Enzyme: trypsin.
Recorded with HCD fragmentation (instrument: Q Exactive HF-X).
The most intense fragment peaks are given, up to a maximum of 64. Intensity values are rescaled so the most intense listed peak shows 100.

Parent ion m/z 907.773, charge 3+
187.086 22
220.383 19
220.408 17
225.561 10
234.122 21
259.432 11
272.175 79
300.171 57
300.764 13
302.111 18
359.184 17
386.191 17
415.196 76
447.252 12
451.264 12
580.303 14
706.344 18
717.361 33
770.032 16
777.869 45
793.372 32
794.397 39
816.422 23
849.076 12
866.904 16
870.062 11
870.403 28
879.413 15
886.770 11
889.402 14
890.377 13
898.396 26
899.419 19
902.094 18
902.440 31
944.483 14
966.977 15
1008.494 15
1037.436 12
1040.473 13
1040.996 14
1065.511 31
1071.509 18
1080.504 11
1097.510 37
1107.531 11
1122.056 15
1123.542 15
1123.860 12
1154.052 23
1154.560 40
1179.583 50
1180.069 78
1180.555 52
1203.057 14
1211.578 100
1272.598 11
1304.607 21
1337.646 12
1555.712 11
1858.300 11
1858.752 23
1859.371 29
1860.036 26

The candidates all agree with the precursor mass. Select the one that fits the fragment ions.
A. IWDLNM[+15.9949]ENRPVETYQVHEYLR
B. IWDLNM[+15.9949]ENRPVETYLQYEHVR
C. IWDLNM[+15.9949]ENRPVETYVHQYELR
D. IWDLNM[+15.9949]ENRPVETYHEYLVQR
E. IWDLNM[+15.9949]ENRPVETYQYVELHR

A: IWDLNM[+15.9949]ENRPVETYQVHEYLR.

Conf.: confident
Labelled peaks: 272.18 -> a2, 300.17 -> b2, 359.18 -> y5++, 415.20 -> b3, 451.26 -> y3, 580.30 -> y4, 717.36 -> y5, 816.42 -> y6, 889.40 -> b14++, 902.09 -> parent-NH3+++, 902.44 -> y14++, 944.48 -> y7, 966.98 -> y15++, 1008.49 -> y16-CH4SO++, 1040.47 -> y16++, 1065.51 -> y17-CH4SO++, 1071.51 -> b17++, 1097.51 -> y17++, 1107.53 -> y8, 1122.06 -> y18-CH4SO++, 1154.05 -> y18++, 1154.56 -> y18++ isotope, 1203.06 -> y19-NH3++, 1211.58 -> y19++, 1304.61 -> y20++, 1337.65 -> y10